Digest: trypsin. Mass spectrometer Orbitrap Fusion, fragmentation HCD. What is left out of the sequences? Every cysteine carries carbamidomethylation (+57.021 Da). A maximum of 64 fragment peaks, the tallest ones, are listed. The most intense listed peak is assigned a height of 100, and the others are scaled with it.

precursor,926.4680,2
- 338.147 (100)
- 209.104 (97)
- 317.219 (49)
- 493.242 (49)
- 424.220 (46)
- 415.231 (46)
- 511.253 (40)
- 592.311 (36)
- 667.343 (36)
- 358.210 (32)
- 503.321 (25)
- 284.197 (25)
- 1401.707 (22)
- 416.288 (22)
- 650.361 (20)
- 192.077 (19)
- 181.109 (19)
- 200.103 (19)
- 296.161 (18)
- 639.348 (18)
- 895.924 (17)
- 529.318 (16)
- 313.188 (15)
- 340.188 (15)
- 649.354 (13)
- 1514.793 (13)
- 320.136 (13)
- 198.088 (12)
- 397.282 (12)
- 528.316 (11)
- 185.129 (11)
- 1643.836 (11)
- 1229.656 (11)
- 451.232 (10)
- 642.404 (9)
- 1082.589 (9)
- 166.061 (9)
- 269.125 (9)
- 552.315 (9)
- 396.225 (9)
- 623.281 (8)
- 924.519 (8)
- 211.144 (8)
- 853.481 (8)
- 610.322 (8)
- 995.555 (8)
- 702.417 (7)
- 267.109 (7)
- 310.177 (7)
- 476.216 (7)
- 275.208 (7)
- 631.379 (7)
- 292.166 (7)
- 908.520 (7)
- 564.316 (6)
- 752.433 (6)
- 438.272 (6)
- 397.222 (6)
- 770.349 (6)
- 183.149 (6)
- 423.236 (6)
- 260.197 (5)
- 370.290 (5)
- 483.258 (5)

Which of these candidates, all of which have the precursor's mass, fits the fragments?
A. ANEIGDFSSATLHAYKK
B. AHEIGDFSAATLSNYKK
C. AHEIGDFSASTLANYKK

Chosen: B (AHEIGDFSAATLSNYKK). Matches among the b and y ions: 2 for A, 18 for B and 15 for C.

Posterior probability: 99%
Fragment ions: {"y2": 275.208, "y3": 438.272, "y4": 552.315, "y5": 639.348, "y6": 752.433, "y7": 853.481, "y8": 924.519, "y9": 995.555, "y10": 1082.589, "y11": 1229.656, "y13": 1401.707, "y14": 1514.793, "y15": 1643.836, "b2": 209.104, "b3": 338.147, "b4": 451.232, "b6": 623.281, "b7": 770.349, "b3-18": 320.136, "a2": 181.109, "a4": 423.236, "int SNYK": 493.242}